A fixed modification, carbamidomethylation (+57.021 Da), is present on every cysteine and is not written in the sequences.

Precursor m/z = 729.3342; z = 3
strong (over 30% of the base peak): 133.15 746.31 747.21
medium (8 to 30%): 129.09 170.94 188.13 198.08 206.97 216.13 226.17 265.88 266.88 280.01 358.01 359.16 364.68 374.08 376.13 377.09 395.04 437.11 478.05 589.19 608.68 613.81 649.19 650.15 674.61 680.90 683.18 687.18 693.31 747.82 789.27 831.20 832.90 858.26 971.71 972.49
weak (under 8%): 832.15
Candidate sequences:
- NTCFSPDHKQPQPGTAGGMR [high]
Chemical formula: C90H140N30O30S2; Theoretical neutral mass: 2184.9793 Da; Explained intensity: 37%; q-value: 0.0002; Order not fixed by the main ion series: N1-T2, S5-D7, H8-Q12, G14-R20
Peak labels: {"188.13": "a2", "198.08": "b2-H2O", "216.13": "b2", "359.16": "b3-NH3", "376.13": "b3", "608.68": "b10 2+ or b17 3+", "649.19": "y7", "683.18": "y13 2+", "746.31": "y8", "832.90": "y16 2+"}

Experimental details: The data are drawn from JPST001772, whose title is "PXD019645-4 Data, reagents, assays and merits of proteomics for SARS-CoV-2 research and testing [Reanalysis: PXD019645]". Cleavage enzyme: trypsin. Acquisition was done on Orbitrap Fusion Lumos. Expect fragment mass errors of up to 0.5 m/z.